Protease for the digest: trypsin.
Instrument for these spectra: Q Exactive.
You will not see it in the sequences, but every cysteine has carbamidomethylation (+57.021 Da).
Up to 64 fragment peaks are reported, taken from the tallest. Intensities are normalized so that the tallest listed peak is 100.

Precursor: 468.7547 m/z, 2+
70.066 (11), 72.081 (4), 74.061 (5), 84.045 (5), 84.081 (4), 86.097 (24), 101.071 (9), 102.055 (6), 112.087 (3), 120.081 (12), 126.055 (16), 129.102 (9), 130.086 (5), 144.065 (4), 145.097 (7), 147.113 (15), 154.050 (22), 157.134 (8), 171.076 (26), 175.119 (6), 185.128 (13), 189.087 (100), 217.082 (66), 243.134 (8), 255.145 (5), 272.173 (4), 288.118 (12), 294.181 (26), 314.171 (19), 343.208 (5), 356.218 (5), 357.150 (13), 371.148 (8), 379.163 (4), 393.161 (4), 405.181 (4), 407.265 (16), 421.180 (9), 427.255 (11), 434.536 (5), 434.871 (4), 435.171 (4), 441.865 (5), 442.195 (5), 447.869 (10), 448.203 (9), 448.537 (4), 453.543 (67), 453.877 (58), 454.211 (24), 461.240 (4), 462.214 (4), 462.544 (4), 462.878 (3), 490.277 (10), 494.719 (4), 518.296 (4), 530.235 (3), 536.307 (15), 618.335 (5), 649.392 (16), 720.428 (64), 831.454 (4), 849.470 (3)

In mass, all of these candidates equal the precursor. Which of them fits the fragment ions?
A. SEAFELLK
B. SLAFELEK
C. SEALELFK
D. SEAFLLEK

C
The matched b and y ions number 6 for A, 2 for B, 9 for C and 6 for D.

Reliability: 99%
Peak assignments:
m/z 84.05: immonium E-H2O
m/z 84.08: immonium K-NH3
m/z 86.10: immonium L/I
m/z 102.06: immonium E
m/z 120.08: immonium F
m/z 129.10: y1-H2O
m/z 130.09: y1-NH3
m/z 147.11: y1
m/z 157.13: int(AL-CO)
m/z 185.13: int(AL)
m/z 189.09: a2
m/z 217.08: b2
m/z 243.13: int(LE)
m/z 288.12: b3
m/z 294.18: y2
m/z 314.17: int(EAL)
m/z 356.22: int(LEL)
m/z 407.27: y3
m/z 427.26: int(ALEL)
m/z 518.30: y4-H2O
m/z 536.31: y4
m/z 649.39: y5
m/z 720.43: y6
m/z 831.45: y7-H2O
m/z 849.47: y7